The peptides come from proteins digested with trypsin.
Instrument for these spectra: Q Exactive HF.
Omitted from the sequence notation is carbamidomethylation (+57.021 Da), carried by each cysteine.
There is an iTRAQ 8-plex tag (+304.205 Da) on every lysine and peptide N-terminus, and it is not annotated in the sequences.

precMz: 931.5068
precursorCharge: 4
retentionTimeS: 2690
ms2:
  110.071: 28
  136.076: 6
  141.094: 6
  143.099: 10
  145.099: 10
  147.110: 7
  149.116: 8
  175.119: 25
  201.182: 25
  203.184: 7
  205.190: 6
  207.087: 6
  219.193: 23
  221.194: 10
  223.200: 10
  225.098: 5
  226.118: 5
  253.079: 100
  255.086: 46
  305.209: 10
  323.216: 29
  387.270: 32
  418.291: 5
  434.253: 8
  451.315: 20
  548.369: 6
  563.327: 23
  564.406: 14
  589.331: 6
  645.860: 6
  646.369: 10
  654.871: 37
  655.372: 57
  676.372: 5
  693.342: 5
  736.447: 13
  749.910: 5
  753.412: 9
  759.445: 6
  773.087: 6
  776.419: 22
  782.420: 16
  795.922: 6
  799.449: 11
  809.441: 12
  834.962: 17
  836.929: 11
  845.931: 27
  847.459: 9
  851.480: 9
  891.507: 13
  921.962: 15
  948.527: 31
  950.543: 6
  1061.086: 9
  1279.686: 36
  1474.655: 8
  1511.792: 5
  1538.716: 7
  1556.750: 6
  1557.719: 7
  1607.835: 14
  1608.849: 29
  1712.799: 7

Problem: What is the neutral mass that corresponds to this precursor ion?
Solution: 3721.998 Da; that is (m/z − 1.00728) times 4.

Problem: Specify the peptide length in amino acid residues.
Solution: It contains 25 residues.

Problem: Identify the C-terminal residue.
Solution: K = lysine.

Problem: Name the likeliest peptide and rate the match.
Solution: EQMKPEFVALNPQHSVPTMVDGDLK (prob. 0.99)

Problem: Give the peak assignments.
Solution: 110.071 immonium H | 434.253 b1 | 451.315 y1 | 563.327 b4^2 | 564.406 y2 | 676.372 b6^2 | 693.342 b3 | 736.447 y4 | 749.910 b7^2 | 753.412 b14^3 | 782.420 b15^3 | 799.449 b8^2 | 834.962 b9^2 | 851.480 y5 | 891.507 b10^2 | 948.527 b11^2 | 950.543 y6 | 1061.086 b13^2 | 1279.686 y9

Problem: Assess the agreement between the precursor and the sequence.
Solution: The calculated m/z equals 931.5058; accordingly, the error equals +1.1 ppm.